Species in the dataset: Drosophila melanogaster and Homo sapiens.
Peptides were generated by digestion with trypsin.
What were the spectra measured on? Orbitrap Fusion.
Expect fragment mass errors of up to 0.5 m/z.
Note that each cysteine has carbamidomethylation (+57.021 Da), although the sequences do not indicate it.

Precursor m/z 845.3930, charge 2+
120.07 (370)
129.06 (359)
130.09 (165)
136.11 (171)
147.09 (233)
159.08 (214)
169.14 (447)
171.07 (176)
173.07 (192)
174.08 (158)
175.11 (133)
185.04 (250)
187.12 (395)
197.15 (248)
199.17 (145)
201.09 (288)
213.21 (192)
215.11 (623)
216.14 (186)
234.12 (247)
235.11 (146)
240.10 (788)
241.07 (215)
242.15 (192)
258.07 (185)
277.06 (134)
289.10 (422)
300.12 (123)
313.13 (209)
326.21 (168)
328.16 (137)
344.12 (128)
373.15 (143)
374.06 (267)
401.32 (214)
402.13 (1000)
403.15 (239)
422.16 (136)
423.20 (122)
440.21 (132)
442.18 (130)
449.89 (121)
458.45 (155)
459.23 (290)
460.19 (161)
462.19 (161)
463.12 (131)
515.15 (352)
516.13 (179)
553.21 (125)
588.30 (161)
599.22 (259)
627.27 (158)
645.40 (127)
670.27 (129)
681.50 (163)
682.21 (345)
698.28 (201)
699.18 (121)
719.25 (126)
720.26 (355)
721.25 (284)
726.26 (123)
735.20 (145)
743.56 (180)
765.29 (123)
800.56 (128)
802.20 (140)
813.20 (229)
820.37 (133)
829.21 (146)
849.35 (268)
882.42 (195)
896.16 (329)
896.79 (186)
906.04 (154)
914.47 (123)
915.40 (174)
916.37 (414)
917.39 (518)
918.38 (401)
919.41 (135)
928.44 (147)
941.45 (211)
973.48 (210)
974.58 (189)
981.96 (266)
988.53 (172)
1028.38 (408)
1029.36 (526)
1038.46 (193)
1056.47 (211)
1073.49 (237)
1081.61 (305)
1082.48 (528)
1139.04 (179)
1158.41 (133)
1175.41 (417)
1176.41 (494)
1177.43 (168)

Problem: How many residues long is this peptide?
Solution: It has 14 residues.

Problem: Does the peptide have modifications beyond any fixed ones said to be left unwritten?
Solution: Yes, it is modified: acetylation on the N-terminus.

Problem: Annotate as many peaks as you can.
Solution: 147.09 -> y1+; 462.19 -> y4+; 599.22 -> y5+; 698.28 -> y6+; 813.20 -> y7+; 941.45 -> y8+; 1028.38 -> y9+; 1175.41 -> y10+; 588.30 -> y10++; 289.10 -> b2+; 402.13 -> b3+; 515.15 -> b4+; 129.06 -> y1-H2O+; 258.07 -> y2-H2O+; 1158.41 -> y10-NH3+; 1073.49 -> b9-H2O+; 374.06 -> a3+; 120.07 -> Imm-F; 403.15 -> b3+ isotope

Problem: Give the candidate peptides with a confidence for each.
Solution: [Acetyl]-MDLIFSQDVHDAEK
Confidence: confident
Also possible: n/a